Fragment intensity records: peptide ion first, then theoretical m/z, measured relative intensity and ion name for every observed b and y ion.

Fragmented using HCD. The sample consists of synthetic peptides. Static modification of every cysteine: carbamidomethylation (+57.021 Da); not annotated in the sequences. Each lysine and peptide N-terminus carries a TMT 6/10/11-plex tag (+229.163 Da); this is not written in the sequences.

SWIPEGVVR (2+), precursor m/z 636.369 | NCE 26
175.119 739 y1
274.187 30 y2
317.202 400 b1
430.277 819 y4
503.282 350 b2
616.366 999 b3
656.373 719 y6
769.457 180 y7
842.461 619 b5
899.482 250 b6
955.536 340 y8
998.551 380 b7
1097.619 360 b8

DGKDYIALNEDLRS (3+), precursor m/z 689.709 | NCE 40
262.151 50 y2
345.197 150 b1
375.235 999 y3
380.242 30 b3(2+)
402.219 20 b2
437.755 779 b4(2+)
490.262 60 y4
519.287 300 b5(2+)
575.829 250 b6(2+)
611.348 330 b7(2+)
619.305 10 y5
667.890 90 b8(2+)
724.911 70 b9(2+)
733.348 40 y6
789.432 30 b10(2+)
846.432 60 y7
846.946 130 b11(2+)
861.965 50 y13(2+)
874.503 30 b4
903.488 20 b12(2+)
917.469 70 y8
1030.553 20 y9
1037.567 20 b5
1150.651 10 b6
1193.616 60 y10
1221.688 20 b7
1308.643 10 y11

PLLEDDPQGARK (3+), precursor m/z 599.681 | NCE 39
330.721 10 y4(2+)
376.276 50 y1
394.751 10 y5(2+)
440.307 80 b2
443.277 999 y6(2+)
500.790 50 y7(2+)
553.391 50 b3
679.367 10 y10(2+)
682.434 30 b4
797.461 50 b5
885.547 40 y6
912.488 160 b6

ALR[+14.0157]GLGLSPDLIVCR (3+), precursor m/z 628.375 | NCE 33
175.119 170 y1
321.218 30 b4(2+)
335.150 50 y2
434.218 110 y3
436.737 170 y7(2+)
462.813 50 b7(2+)
480.253 50 y8(2+)
506.329 250 b8(2+)
547.302 110 y4
612.369 999 b10(2+)
660.386 450 y5
668.911 460 b11(2+)
725.453 350 b12(2+)
774.987 130 b13(2+)
855.003 70 b14(2+)
872.466 310 y7
924.619 30 b7
959.498 100 y8
1011.651 60 b8

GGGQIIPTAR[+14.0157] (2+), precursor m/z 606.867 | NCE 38
189.135 999 y1
260.172 90 y2
287.192 110 b1
344.213 70 b2
361.219 20 y3
401.235 80 b3
458.272 270 y4
529.293 589 b4
571.356 100 y5
642.377 659 b5
684.440 30 y6
755.461 350 b6
869.520 10 y8
953.562 20 b8
1024.599 10 b9

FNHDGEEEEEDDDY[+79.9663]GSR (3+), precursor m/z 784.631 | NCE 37
175.119 150 y1
262.151 40 y2
314.674 330 b3(2+)
319.172 160 y3
372.187 949 b4(2+)
377.239 100 b1
400.698 729 b5(2+)
465.219 999 b6(2+)
491.282 649 b2
529.741 779 b7(2+)
562.202 450 y4
594.262 420 b8(2+)
628.340 230 b3
658.783 170 b9(2+)
677.229 350 y5
723.305 40 b10(2+)
743.367 250 b4
780.818 30 b11(2+)
792.256 340 y6
800.389 80 b5
907.283 380 y7
929.431 160 b6
1036.326 180 y8
1058.474 80 b7
1165.368 110 y9
1187.517 40 b8
1294.411 80 y10
1423.453 40 y11
1609.517 40 y13

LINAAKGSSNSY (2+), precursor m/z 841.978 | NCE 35
182.081 50 y1
343.254 999 b1
456.338 450 b2
535.360 250 b6(2+)
563.871 60 b7(2+)
570.381 380 b3
607.387 110 b8(2+)
641.418 280 b4
650.903 100 b9(2+)
707.925 280 b10(2+)
712.456 230 b5
751.441 120 b11(2+)
971.500 140 y7
1042.537 130 y8
1113.574 110 y9
1227.617 150 y10

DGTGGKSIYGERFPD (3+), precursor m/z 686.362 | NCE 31
231.098 999 y2
345.197 692 b1
378.166 205 y3
402.219 90 b2
487.787 269 b6(2+)
503.266 77 b3
531.303 230 b7(2+)
534.267 295 y4
560.288 102 b4
587.845 576 b8(2+)
669.377 563 b9(2+)
697.888 166 b10(2+)
720.331 128 y6
762.409 423 b11(2+)
777.909 102 y12(2+)
840.459 141 b12(2+)
856.944 461 y14(2+)
883.394 115 y7
1083.510 102 y9

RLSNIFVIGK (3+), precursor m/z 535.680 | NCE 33
273.694 64 y3(2+)
350.719 128 b4(2+)
376.276 128 y1
407.261 282 b5(2+)
433.297 960 y2
480.795 897 b6(2+)
530.329 999 b7(2+)
546.381 897 y3
586.871 282 b8(2+)
615.382 38 b9(2+)
645.450 333 y4
700.430 38 b4
792.518 115 y5
813.514 90 b5
905.602 13 y6
960.583 154 b6
1059.651 115 b7

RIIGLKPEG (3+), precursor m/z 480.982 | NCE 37
193.639 150 b1(2+)
205.082 80 y2
250.181 40 b2(2+)
302.135 999 y3
306.723 30 b3(2+)
330.200 10 y4(2+)
335.234 110 b4(2+)
386.271 140 b1
391.776 70 b5(2+)
499.355 20 b2
570.405 509 b6(2+)
612.439 30 b3
659.393 180 y4
669.461 70 b4
772.477 20 y5
782.545 150 b5
829.498 70 y6
942.582 20 y7
1055.666 20 y8

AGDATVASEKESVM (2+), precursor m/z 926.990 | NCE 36
301.207 219 b1
358.229 82 b2
473.256 999 b3
544.293 178 b4
645.341 274 b5
694.893 164 b10(2+)
744.409 233 b6
759.414 342 b11(2+)
802.930 397 b12(2+)
815.446 178 b7
822.459 192 y5
852.464 178 b13(2+)
902.478 55 b8
951.502 55 y6
1031.521 123 b9
1038.534 123 y7
1109.571 150 y8
1208.639 68 y9
1309.687 55 y10
1380.724 96 y11
1552.773 41 y13

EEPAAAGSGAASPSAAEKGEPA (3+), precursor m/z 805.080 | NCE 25
187.108 929 y2
316.150 30 y3
373.172 20 y4
488.255 50 b2
593.319 440 y10(2+)
636.835 110 y11(2+)
656.345 80 b4
672.354 20 y12(2+)
727.382 170 b5
730.430 60 y5
798.419 200 b6
855.441 60 b7
859.472 80 y6
930.509 100 y7
942.473 70 b8
1001.547 50 y8
1021.034 160 b18(2+)
1049.544 60 b19(2+)
1070.532 110 b10
1088.578 50 y9
1114.066 999 b20(2+)
1141.569 170 b11
1185.631 500 y10
1228.601 260 b12
1272.663 150 y11
1343.700 40 y12

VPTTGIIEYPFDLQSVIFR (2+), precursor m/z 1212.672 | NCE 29
175.119 50 y1
322.187 20 y2
329.239 999 b1
426.291 10 b2
435.271 20 y3
527.339 40 b3
534.340 10 y4
621.372 20 y5
628.387 70 b4
685.408 50 b5
749.430 30 y6
798.492 160 b6
862.515 430 y7
911.576 110 b7
977.541 20 y8
1040.619 180 b8
1048.557 240 y18(2+)
1124.610 20 y9
1221.663 390 y10
1384.726 250 y11
1447.803 20 b11
1513.769 200 y12
1562.830 170 b12
1626.853 230 y13
1675.914 10 b13
1739.937 30 y14
1796.958 70 y15
1898.006 40 y16
1990.073 10 b16

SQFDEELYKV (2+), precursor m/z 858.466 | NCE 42
317.202 659 b1
445.261 619 b2
475.344 500 y2
592.329 180 b3
638.407 370 y3
707.356 999 b4
751.492 190 y4
836.399 470 b5
880.534 80 y5
965.441 859 b6
1009.577 90 y6
1078.525 350 b7
1124.604 50 y7
1241.589 90 b8
1271.672 40 y8